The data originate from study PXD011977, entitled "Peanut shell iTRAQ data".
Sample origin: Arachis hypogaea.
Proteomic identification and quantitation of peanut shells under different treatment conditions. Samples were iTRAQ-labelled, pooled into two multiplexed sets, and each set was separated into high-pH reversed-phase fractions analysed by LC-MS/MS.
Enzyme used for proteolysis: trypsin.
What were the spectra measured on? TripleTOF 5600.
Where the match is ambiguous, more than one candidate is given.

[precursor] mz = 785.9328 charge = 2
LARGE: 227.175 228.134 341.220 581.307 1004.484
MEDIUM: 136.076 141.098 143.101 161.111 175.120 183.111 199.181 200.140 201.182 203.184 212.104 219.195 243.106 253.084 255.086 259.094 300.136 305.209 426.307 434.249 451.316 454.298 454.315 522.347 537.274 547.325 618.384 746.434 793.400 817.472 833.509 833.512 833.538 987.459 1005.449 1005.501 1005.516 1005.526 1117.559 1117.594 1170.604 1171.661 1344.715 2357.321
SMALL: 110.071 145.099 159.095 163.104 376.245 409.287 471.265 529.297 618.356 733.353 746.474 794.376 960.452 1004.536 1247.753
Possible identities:
- ILNIIPNPDGTFTR: 0.85
Modified residues: none; Theoretical neutral mass: 1569.8515 Da; Mass error: -0.3 ppm; Share of listed intensity explained: 53%; Observed mass: 1569.851 Da
Assigned peaks: 175.120: y1; 581.307: y5; 1004.484: y9; 1117.559: y10; 1344.715: y12; 227.175: b2; 341.220: b3; 454.298: b4; 987.459: y9-NH3; 199.181: a2; 426.307: a4; 200.140: internal-LN-CO; 212.104: internal-PN; 228.134: internal-LN